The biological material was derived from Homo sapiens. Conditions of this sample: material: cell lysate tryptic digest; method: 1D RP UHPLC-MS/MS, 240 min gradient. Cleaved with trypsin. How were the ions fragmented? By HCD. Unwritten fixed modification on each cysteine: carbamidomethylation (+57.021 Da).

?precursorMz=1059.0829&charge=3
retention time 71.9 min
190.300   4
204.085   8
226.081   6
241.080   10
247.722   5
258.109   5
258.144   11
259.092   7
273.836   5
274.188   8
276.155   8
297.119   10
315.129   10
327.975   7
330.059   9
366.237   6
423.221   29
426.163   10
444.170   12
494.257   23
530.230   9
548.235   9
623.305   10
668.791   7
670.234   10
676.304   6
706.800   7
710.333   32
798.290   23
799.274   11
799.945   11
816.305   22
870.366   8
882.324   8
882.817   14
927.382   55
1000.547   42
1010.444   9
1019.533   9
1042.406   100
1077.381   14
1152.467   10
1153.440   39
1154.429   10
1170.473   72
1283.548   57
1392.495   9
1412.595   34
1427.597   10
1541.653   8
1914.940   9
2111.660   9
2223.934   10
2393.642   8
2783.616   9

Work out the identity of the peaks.
| m/z | ion |
|---|---|
| 241.080 | int. EE-H2O |
| 258.109 | int. QE |
| 258.144 | y2-H2O |
| 259.092 | int. EE |
| 276.155 | y2 |
| 297.119 | b3-H2O |
| 315.129 | b3 |
| 423.221 | y3 |
| 426.163 | b4-H2O |
| 444.170 | b4 |
| 494.257 | y4 |
| 623.305 | y5 |
| 670.234 | b6-NH3 |
| 706.800 | y12^2 |
| 710.333 | y6 |
| 798.290 | b7-H2O |
| 799.274 | b7-NH3 |
| 816.305 | b7 |
| 870.366 | y7 |
| 927.382 | y8 |
| 1042.406 | y9 |
| 1077.381 | b9 |
| 1152.467 | y10-H2O |
| 1153.440 | y10-NH3 |
| 1170.473 | y10 |
| 1283.548 | y11 |
| 1392.495 | b13 |
| 1412.595 | y12 |

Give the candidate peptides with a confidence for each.
EGQEENETCSGGNENQELQDGCSEAFEK [very high, 99%]

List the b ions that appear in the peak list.
b3, b4, b7, b9 and b13.